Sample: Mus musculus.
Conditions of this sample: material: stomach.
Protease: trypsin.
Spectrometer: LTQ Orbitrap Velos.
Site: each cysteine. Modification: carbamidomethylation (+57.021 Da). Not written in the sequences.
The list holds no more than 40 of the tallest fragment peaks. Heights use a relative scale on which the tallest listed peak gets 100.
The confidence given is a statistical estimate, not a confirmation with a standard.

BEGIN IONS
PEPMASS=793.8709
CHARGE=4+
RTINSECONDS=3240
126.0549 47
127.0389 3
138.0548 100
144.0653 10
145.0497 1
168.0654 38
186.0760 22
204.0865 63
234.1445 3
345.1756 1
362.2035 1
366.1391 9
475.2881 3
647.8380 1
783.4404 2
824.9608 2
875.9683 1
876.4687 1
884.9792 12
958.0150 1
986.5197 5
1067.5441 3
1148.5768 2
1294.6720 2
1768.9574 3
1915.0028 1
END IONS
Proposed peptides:
- LHRLN(HexNAc4Hex4Fuc1)ASIADLQSK: 0.90
Chemical formula: C129H218N26O65
Precursor mass error: -0.2 ppm
Explained intensity: 83%
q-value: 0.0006
Order taken from the database: L1-D10, S13-K14
Labelled peaks:
oxonium HexNAc fragment 138.0548
oxonium HexNAc 204.0865
oxonium HexNAc-2H2O 168.0654
oxonium HexNAc-H2O 186.0760
Y1(2+) 884.9792
oxonium HexNAc fragment 144.0653
oxonium HexHexNAc 366.1391
Y2(2+) 986.5197
y4 475.2881
Y1 1768.9574
Y3(2+) 1067.5441
y2 234.1445
Y0(2+) 783.4404
Y4(2+) 1148.5768
Y1+Fuc 1915.0028
y3 362.2035
y3-17 345.1756
Y1+Fuc(2+) 958.0150